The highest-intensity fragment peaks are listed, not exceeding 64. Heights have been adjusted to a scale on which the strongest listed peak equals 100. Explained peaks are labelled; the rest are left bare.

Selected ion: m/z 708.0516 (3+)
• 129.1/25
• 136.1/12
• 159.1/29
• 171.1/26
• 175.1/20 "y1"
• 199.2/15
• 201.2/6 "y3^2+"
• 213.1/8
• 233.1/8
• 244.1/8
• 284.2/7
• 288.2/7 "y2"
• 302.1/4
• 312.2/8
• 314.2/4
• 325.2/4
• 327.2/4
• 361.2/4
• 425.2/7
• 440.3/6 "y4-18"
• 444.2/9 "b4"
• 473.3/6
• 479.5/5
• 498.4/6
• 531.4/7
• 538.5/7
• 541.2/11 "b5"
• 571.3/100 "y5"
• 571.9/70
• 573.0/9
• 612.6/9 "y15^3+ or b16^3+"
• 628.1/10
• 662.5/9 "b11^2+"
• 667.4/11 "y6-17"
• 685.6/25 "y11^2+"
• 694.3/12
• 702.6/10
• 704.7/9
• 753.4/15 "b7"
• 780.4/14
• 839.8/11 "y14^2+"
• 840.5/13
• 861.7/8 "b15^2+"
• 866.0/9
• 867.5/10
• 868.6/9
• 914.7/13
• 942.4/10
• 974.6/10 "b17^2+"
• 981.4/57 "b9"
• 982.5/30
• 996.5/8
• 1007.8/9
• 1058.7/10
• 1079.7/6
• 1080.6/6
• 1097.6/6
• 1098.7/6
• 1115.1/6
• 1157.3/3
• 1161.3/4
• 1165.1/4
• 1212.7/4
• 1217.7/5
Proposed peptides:
1. SAERPPDLDWRDLLGLLR [99%]
Modifications: none; Elemental formula: C94H152N28O28; Calculated mass: 2121.1331 Da; Matched intensity: 38%; Neutral mass: 2121.133 Da; Stretches of unproven order: S1-R4, P6-D7, L8-D9, W10-R11, D12-L13, L14-G15

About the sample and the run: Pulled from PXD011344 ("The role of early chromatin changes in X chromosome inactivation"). The sample was obtained from Mus musculus. Conditions of this sample: strain: TX1072 female embryonic stem cell line or derived clone; material: embryonic stem cell nuclear extract; extract: anti-FLAG immunoprecipitation, on-bead digest. Digestion enzyme: trypsin. Measured on Orbitrap Fusion (HCD). Fragment m/z values are accurate only to about 0.5.